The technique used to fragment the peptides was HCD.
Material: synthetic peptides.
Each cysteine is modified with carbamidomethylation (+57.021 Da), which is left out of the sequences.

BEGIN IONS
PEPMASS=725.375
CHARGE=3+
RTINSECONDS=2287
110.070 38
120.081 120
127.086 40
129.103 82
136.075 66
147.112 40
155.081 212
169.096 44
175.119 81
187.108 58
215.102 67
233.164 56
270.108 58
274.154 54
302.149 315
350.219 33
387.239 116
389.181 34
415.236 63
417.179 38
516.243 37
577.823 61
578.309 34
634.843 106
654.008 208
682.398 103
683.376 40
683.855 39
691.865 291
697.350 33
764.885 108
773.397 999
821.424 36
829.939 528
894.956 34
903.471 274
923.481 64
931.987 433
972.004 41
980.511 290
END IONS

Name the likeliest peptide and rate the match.
VDPGFIYNNNNNLPLRASR
Confidence: 99%
Not ruled out: none found

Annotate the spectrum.
- 120.081: immonium F
- 127.086: int. PG-CO
- 136.075: immonium Y
- 155.081: int. PG
- 175.119: y1
- 187.108: a2
- 215.102: b2
- 270.108: int. DPG
- 302.149: int. PGF
- 350.219: y6++
- 415.236: int. PGFI
- 417.179: int. DPGF
- 516.243: b5
- 577.823: y10++
- 634.843: y11++
- 654.008: y17+++
- 682.398: y6-NH3
- 691.865: y12++
- 764.885: y13-NH3++
- 773.397: y13++
- 821.424: y14-NH3++
- 829.939: y14++
- 894.956: y15-NH3++
- 903.471: y15++
- 923.481: y16-NH3++
- 931.987: y16++
- 972.004: y17-NH3++
- 980.511: y17++